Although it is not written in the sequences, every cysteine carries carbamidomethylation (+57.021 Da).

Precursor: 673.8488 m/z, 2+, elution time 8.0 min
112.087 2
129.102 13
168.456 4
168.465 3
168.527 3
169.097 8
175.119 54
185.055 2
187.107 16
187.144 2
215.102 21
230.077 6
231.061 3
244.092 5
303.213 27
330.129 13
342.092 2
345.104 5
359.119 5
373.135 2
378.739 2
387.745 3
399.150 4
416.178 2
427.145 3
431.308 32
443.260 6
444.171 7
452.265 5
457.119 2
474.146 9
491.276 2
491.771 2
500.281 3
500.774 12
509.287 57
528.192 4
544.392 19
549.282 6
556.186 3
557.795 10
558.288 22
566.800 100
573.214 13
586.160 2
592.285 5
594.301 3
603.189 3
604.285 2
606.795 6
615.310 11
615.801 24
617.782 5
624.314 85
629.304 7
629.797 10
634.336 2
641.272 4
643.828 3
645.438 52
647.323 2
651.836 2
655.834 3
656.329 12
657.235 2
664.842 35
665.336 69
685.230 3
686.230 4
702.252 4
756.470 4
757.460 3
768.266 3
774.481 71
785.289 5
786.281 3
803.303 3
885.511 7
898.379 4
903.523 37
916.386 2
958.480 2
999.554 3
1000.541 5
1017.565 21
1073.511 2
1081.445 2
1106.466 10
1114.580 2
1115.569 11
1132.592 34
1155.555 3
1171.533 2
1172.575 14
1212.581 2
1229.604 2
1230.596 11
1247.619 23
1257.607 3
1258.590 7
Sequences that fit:
1. VDDNEETIKKR [confident]
Chemical formula: C55H95N17O22 | Monoisotopic mass: 1345.6838 Da | Precursor mass error: -0.5 ppm | Explained intensity: 86% | Neutral mass: 1345.683 Da | Stretches of unproven order: none
Annotation: {"y9^2": 566.800, "y10^2": 624.314, "y6": 774.481, "p-NH3^2": 665.336, "y8^2": 509.287, "y1": 175.119, "y5": 645.438, "y7": 903.523, "p-H2O^2": 664.842, "y9": 1132.592, "y3": 431.308, "y2": 303.213, "y10-NH3^2": 615.801, "y10": 1247.619, "y9-NH3^2": 558.288, "b2": 215.102, "y8": 1017.565, "y4": 544.392, "a2": 187.107, "b10": 1172.575, "b3": 330.129, "b5": 573.214, "y8-NH3^2": 500.774, "y10-H2O^2": 615.310, "y10-NH3": 1230.596, "y9-NH3": 1115.569, "y9-H2O^2": 557.795, "internal-DDNE": 474.146, "b4": 444.171, "y7-H2O": 885.511, "internal-DN": 230.077, "y7-H2O^2": 443.260, "internal-NE": 244.092, "y7^2": 452.265, "y8-NH3": 1000.541, "internal-DNE": 359.119, "b7-H2O": 785.289, "internal-DDN": 345.104, "y6-H2O": 756.470, "b8-H2O": 898.379, "b6": 702.252, "y8-H2O^2": 500.281, "b5-NH3": 556.186, "b7": 803.303, "y6^2": 387.745, "b6-NH3": 685.230, "y6-NH3": 757.460, "internal-DD": 231.061, "b7-NH3": 786.281, "b4-NH3": 427.145, "y8-H2O": 999.554, "b10-NH3": 1155.555, "b8": 916.386, "Imm-R-NH3": 112.087, "y6-H2O^2": 378.739, "internal-NEE": 373.135, "y10-H2O": 1229.604, "a4": 416.178, "y9-H2O": 1114.580}

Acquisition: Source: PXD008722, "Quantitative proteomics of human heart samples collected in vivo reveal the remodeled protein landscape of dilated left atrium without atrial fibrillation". Organism of origin: Homo sapiens. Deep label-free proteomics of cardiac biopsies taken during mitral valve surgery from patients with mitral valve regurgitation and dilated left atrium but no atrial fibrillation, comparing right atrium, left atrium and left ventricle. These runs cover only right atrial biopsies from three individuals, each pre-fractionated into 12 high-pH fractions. Tissue homogenized, TCA precipitated, reduced/alkylated, Lys-C/trypsin in-solution digest, C18 SepPak desalting, high-pH reversed-phase prefractionation into 12 fractions; nano-LC C18 1 h gradient, Q Exactive HF, positive ESI, data-dependent Top12 HCD. Recorded for this sample: material: right atrium biopsy; clinical group: mitral valve regurgitation; fraction: 2. Enzyme: trypsin. The experiment used HCD for fragmentation.